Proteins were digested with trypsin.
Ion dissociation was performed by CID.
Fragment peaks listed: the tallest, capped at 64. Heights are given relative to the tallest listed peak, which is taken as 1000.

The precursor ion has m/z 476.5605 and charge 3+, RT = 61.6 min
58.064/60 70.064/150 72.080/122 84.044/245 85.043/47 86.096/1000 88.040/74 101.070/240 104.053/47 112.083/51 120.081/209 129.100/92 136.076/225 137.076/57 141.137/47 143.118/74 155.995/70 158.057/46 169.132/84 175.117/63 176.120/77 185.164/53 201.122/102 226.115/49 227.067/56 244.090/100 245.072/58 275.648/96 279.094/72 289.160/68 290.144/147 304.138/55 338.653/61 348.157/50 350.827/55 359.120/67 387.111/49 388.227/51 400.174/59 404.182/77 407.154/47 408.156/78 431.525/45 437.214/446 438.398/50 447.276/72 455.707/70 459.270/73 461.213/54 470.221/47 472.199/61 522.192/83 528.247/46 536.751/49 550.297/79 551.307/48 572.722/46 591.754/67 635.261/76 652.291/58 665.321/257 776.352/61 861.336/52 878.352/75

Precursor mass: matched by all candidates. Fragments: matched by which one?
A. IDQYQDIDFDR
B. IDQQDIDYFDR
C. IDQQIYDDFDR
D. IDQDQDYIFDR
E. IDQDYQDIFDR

Answer E: IDQDYQDIFDR.

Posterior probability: 0.90
Matched peaks: 84.04 imm Q-NH3, 86.10 imm L/I, 88.04 imm D, 101.07 imm Q, 120.08 imm F, 136.08 imm Y, 175.12 y(1), 201.12 a(2), 244.09 int DQ, 275.65 y(4)++, 279.09 int DY, 290.14 y(2), 359.12 int DQD, 407.15 int QDY, 437.21 y(3), 470.22 y(7)-NH3++, 472.20 b(4), 550.30 y(4), 591.75 y(9)-NH3++, 635.26 b(5), 665.32 y(5), 776.35 y(6)-NH3, 861.34 b(7)-NH3, 878.35 b(7)